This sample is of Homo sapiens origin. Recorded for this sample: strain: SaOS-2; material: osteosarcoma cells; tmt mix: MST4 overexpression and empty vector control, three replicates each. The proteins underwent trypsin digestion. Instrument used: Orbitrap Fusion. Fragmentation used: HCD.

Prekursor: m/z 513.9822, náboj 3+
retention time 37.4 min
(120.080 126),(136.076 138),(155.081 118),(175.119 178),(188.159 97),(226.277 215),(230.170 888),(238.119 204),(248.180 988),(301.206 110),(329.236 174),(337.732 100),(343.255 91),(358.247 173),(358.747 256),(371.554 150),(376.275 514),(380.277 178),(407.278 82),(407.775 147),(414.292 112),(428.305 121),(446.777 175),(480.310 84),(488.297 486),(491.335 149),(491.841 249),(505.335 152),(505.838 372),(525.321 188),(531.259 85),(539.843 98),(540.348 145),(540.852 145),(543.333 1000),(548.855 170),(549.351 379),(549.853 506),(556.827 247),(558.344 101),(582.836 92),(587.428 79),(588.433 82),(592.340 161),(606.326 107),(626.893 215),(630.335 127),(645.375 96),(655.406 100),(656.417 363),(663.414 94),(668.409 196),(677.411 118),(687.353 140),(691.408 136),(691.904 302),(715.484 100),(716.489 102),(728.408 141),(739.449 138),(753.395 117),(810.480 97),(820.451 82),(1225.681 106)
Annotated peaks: cleaved tag 230.170, y1 376.275, b5 2+ 525.321, Imm-F 120.080, y4 753.395, y3 606.326, b2 2+ 337.732, b6 2+ 582.836, b1 587.428
Peptide candidates:
1. (tmt)-K(tmt)SLFDDK(tmt) | highly likely
Modifications: a TMT 6/10/11-plex tag on the N-terminus, a TMT 6/10/11-plex tag on K1 and a TMT 6/10/11-plex tag on K7
Molecular formula: C62[13C]12H121N12[15N]3O19
Mass error: -1.9 ppm
Share of listed intensity explained: 17%
Bond coverage: 6 of 6
Protein: Syntaxin-5 (STX5, Q13190)
Protein's organism: Homo sapiens
Observed mass: 1538.925 Da
Residues the ladder does not order: none